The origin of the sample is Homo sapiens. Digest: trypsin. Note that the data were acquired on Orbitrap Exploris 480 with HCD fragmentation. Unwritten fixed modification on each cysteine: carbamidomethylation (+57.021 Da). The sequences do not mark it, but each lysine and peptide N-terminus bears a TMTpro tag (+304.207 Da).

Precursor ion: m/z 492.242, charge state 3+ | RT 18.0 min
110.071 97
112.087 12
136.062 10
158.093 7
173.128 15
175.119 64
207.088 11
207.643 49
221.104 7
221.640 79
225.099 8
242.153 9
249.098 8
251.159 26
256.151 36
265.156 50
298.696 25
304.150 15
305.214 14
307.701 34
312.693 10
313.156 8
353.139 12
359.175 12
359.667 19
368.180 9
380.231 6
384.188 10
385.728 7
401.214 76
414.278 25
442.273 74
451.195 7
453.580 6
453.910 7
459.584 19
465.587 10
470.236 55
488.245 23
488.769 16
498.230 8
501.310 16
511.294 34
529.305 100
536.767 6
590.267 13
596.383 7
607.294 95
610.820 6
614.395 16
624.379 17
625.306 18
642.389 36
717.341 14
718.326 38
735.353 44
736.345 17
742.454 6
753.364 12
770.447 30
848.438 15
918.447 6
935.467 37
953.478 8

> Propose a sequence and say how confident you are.
HSIQHS[+79.9663]PER - near certain, 99%

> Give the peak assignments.
ion	m/z
y1	175.12
y3	401.21
y5^2	353.14
b1	442.27
b1^2	221.64
b2	529.31
b2^2	265.16
b3	642.39
b4	770.45
b4^2	385.73
y1-NH3	158.09
y3-NH3	384.19
y4-H3PO4	470.24
y5-H3PO4	607.29
y5-H3PO4^2	304.15
y6-H3PO4	735.35
y6-H3PO4^2	368.18
y7-H3PO4	848.44
y8-H3PO4	935.47
b2-H2O	511.29
b2-H2O^2	256.15
b3-H2O	624.38
b3-H2O^2	312.69
b6-H3PO4^2	488.77
a1	414.28
a2	501.31
a3	614.40
a4	742.45
parent-H3PO4^3	459.58
imm H	110.07
imm R-NH3	112.09
whole tag	305.21

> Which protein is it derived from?
Bcl-2-associated transcription factor 1 (BCLAF1, Q9NYF8), residues 263 to 271.